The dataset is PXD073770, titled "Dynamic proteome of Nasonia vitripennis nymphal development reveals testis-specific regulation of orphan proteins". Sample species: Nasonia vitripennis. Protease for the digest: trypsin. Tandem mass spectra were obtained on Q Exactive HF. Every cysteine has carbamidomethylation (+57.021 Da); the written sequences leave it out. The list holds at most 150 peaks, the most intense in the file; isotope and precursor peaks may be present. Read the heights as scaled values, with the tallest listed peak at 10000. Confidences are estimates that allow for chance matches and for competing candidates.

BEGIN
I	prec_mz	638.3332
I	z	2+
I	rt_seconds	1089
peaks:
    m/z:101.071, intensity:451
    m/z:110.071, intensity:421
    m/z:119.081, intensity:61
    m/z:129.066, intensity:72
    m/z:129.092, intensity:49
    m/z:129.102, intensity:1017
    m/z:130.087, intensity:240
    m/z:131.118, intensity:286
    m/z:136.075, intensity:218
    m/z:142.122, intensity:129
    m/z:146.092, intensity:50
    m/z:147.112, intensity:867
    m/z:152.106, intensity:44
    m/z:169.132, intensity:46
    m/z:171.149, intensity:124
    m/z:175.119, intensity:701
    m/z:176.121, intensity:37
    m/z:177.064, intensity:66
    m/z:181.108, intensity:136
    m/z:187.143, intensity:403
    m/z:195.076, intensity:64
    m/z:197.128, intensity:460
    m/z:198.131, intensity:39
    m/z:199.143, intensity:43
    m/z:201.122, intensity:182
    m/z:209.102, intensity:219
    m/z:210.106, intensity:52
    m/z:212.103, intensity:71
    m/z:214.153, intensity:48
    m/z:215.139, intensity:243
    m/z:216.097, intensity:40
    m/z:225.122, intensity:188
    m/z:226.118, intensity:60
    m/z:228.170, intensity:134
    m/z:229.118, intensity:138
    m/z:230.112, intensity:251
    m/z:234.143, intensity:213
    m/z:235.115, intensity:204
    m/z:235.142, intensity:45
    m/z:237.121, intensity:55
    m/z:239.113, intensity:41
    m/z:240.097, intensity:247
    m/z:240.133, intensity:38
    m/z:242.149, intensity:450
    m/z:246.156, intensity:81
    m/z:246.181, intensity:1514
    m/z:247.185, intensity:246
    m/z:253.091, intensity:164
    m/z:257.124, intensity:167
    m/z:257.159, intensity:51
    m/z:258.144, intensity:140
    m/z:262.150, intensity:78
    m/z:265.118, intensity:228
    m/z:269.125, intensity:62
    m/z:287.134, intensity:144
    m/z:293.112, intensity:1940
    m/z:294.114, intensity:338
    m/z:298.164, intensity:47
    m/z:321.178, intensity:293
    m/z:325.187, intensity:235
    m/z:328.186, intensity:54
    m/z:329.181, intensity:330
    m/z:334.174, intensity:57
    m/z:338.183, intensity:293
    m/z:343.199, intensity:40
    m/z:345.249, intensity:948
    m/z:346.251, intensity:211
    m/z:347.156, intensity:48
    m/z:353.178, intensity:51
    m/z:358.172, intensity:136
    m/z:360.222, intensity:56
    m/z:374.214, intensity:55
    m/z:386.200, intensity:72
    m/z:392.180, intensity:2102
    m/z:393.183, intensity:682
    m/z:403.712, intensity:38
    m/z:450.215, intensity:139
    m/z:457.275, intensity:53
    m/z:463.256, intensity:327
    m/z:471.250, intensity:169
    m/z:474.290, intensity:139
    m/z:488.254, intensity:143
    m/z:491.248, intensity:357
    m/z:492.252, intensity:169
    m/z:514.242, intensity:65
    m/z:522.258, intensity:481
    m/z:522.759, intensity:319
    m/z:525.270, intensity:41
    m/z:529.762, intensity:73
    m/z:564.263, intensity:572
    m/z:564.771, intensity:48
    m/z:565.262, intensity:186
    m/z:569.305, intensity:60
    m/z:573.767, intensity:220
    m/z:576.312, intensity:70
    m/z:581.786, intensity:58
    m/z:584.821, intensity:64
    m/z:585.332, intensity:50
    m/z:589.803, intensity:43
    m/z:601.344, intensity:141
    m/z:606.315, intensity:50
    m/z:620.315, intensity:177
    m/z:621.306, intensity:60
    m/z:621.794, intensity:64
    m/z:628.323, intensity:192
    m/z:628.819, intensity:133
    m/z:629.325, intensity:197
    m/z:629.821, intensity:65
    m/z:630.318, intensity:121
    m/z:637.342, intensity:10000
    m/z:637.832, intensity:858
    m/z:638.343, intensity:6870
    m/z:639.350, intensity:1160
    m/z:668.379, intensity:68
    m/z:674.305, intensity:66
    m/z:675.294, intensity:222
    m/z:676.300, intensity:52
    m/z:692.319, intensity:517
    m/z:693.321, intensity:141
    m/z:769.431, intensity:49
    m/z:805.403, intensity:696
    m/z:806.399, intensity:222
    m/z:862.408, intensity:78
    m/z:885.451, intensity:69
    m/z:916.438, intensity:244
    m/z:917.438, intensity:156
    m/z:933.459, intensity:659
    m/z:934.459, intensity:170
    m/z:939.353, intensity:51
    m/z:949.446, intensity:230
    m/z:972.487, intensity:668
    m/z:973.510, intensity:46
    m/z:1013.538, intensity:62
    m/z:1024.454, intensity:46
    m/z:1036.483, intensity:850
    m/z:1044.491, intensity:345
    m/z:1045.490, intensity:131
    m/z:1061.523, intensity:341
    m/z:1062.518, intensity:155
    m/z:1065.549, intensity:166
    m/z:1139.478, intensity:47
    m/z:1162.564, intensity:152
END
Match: LTQQLQNESSK
Confidence: 99%
PTMs: none
Formula: C52H90N16O21
Theoretical neutral mass: 1274.6466 Da
Error: +4.1 ppm
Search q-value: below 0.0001
Observed mass: 1274.652 Da
Order not fixed by the main ion series: none
Assignments: 147.112 y1 +K; 234.143 y2 +S; 321.178 y3 +S; 450.215 y4 +E; 564.263 y5 +N; 692.319 y6 +Q; 805.403 y7 +L; 933.459 y8 +Q; 1061.523 y9 +Q; 1162.564 y10 +T; 581.786 y10²⁺; 215.139 b2 +LT; 343.199 b3 +Q; 471.250 b4 +Q; 129.102 y1-H2O; 130.087 y1-NH3; 674.305 y6-H2O; 675.294 y6-NH3; 916.438 y8-NH3; 1044.491 y9-NH3; 522.258 y9-H2O²⁺; 197.128 b2-H2O; 325.187 b3-H2O; 187.143 a2; 629.325 precursor-H2O²⁺; 358.172 internal-TQQ; 101.071 imm. Q; 198.131 b2-H2O 13C; 522.759 y9-H2O²⁺ 13C; 565.262 y5 13C; 629.821 precursor-H2O²⁺ 13C; 676.300 y6-NH3 13C; 693.321 y6 13C; 806.399 y7 13C; 917.438 y8-NH3 13C; 934.459 y8 13C; 1045.490 y9-NH3 13C; 1062.518 y9 13C
Likely also present: IQSSNM[Oxidation]LNQAR [z=2] - 175.119 y1; 242.149 b2; 246.156 y2; 329.181 b3; 374.214 y3; 488.254 y4; 601.344 y5; 949.446 y8; 1036.483 y9